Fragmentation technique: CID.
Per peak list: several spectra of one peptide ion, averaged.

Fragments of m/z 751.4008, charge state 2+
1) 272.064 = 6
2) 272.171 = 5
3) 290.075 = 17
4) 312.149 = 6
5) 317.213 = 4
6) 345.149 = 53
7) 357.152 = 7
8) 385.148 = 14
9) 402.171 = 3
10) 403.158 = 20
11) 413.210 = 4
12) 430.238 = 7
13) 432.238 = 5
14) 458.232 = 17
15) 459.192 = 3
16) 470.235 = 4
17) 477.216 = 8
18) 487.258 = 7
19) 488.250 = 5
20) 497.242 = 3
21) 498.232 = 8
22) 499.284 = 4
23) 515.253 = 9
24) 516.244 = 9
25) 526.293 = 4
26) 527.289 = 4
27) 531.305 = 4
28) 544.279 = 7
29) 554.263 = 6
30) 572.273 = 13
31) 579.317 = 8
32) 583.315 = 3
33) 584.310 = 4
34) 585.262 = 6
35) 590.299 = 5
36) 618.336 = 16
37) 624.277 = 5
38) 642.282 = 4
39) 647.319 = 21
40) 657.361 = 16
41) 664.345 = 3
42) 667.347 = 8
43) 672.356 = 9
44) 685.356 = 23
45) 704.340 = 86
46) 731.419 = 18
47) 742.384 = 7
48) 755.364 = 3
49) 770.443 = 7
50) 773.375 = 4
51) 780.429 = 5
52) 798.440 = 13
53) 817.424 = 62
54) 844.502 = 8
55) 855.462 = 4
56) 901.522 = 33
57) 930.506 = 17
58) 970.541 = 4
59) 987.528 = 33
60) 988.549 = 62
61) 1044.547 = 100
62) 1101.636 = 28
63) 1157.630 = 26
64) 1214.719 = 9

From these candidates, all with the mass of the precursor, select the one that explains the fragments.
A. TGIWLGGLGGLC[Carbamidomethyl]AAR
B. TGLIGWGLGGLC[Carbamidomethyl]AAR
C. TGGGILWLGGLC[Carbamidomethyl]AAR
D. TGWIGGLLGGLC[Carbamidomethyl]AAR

Option D, TGWIGGLLGGLC[Carbamidomethyl]AAR. b and y ions that find a matching peak: 12 for A, 10 for B, 10 for C and 18 for D.

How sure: confident
Matched peaks:
- 1044.547: y11+
- 704.340: y7+
- 817.424: y8+
- 345.149: b3+
- 987.528: y10+
- 1157.630: y12+
- 685.356: b7+
- 647.319: y6+
- 930.506: y9+
- 458.232: b4+
- 657.361: a7+
- 798.440: b8+
- 572.273: b6+
- 515.253: b5+
- 672.356: y13++
- 477.216: y4+
- 579.317: y12++
- 667.347: b7-H2O+
- 544.279: a6+
- 430.238: a4+
- 770.443: a8+
- 487.258: a5+
- 742.384: precursor-H2O++
- 554.263: b6-H2O+
- 590.299: y5+
- 780.429: b8-H2O+
- 855.462: b9+
- 402.171: internal-GLC[Carbamidomethyl]A
- 497.242: b5-H2O+